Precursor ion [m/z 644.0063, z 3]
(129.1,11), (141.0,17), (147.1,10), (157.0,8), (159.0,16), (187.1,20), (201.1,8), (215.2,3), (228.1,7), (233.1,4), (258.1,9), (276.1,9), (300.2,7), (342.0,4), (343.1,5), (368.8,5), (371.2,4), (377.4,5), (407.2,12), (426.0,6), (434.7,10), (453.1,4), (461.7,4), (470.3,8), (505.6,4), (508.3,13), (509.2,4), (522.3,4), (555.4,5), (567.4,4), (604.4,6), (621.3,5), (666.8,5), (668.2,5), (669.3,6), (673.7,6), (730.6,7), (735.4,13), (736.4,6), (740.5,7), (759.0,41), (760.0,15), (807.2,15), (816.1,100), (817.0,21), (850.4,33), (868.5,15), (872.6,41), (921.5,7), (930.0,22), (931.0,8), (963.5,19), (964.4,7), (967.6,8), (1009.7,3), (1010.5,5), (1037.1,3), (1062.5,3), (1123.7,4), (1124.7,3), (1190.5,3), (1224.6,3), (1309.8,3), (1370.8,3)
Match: ADINGLRQVLDNLTMEK - almost certain
Monoisotopic mass: 1928.9990 Da; Precursor mass error: -1.0 ppm; Intensity explained: 70%; Bond coverage: 15 of 16; From protein: Keratin, type I cytoskeletal 9 (KRT9, P35527); Residues: 255-271; Organism: Homo sapiens; Neutral mass: 1928.997 Da; Peptide ends: one end was not made by the enzyme
Assigned peaks:
(129.1,11) (y1-18), (141.0,17) (unassigned), (147.1,10) (y1), (157.0,8) (unassigned), (159.0,16) (a2), (187.1,20) (b2), (201.1,8) (unassigned), (215.2,3) (unassigned), (228.1,7) (unassigned), (233.1,4) (unassigned), (258.1,9) (y2-18), (276.1,9) (y2), (300.2,7) (b3), (342.0,4) (unassigned), (343.1,5) (unassigned), (368.8,5) (unassigned), (371.2,4) (unassigned), (377.4,5) (unassigned), (407.2,12) (y3), (426.0,6) (unassigned), (434.7,10) (b8(2+)), (453.1,4) (b5-18), (461.7,4) (unassigned), (470.3,8) (unassigned), (505.6,4) (unassigned), (508.3,13) (y4), (509.2,4) (y4 iso1), (522.3,4) (unassigned), (555.4,5) (unassigned), (567.4,4) (unassigned), (604.4,6) (y5-17), (621.3,5) (y5), (666.8,5) (unassigned), (668.2,5) (unassigned), (669.3,6) (unassigned), (673.7,6) (unassigned), (730.6,7) (y12(2+)), (735.4,13) (y6), (736.4,6) (y6 iso1), (740.5,7) (b7), (759.0,41) (y13(2+)), (760.0,15) (unassigned), (807.2,15) (y14-18(2+)), (816.1,100) (y14(2+)), (817.0,21) (unassigned), (850.4,33) (y7), (868.5,15) (b8), (872.6,41) (y15(2+)), (921.5,7) (unassigned), (930.0,22) (y16(2+)), (931.0,8) (unassigned), (963.5,19) (y8), (964.4,7) (y8 iso1), (967.6,8) (b9), (1009.7,3) (unassigned), (1010.5,5) (unassigned), (1037.1,3) (unassigned), (1062.5,3) (y9), (1123.7,4) (unassigned), (1124.7,3) (unassigned), (1190.5,3) (y10), (1224.6,3) (unassigned), (1309.8,3) (b12), (1370.8,3) (unassigned)

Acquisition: The sample comes from Mus musculus. Conditions of this sample: strain: Swiss; material: brain synaptic membrane fraction; time: postnatal day 15. Proteolytic enzyme: trypsin. MS/MS on Orbitrap Fusion, fragmentation by HCD. Fragments were measured at unit resolution, so match them within 0.5 m/z.